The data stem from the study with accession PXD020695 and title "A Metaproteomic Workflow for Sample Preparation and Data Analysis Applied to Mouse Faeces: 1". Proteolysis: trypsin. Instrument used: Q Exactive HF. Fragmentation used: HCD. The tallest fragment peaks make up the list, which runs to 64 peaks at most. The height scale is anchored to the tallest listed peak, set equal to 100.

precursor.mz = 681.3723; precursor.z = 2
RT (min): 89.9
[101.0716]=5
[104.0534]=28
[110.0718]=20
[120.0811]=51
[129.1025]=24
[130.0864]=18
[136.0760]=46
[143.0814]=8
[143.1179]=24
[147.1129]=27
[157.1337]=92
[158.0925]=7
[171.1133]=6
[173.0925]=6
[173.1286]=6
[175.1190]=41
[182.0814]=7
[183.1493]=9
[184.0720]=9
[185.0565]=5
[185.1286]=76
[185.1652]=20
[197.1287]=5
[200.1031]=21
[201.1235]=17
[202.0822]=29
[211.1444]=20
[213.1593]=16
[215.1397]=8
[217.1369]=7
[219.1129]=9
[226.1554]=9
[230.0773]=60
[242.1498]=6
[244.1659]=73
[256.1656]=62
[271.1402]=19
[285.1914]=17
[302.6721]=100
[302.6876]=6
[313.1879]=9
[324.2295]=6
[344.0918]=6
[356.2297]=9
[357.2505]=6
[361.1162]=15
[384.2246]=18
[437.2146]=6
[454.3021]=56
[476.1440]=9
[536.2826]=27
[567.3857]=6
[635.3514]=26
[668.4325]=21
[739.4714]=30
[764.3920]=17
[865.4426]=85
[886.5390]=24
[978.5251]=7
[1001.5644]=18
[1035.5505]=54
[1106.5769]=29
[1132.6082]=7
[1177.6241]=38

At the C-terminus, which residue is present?
It is arginine (R).

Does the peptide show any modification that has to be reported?
Modifications to report: none.

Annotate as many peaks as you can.
175.1190 [y1 +R] | 437.2146 [y3 +FD] | 536.2826 [y4 +V] | 635.3514 [y5 +V] | 764.3920 [y6 +E] | 865.4426 [y7 +T] | 978.5251 [y8 +I] | 1035.5505 [y9 +G] | 1106.5769 [y10 +A] | 1177.6241 [y11 +A] | 185.1286 [b2 +AI] | 256.1656 [b3 +A] | 384.2246 [b5 +AG] | 158.0925 [y1-NH3] | 157.1337 [a2] | 356.2297 [a5] | 143.0814 [int. AA] | 143.1179 [int. GI-CO] | 171.1133 [int. GI] | 197.1287 [int. IT-H2O] | 200.1031 [int. AAG] | 215.1397 [int. IT] | 242.1498 [int. AGI] | 313.1879 [int. IAAG] | 120.0811 [F immonium]

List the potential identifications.
AIAAGITEVVFDR [90%]

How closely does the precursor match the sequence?
The calculated m/z equals 681.3748; accordingly, the error equals -3.7 ppm.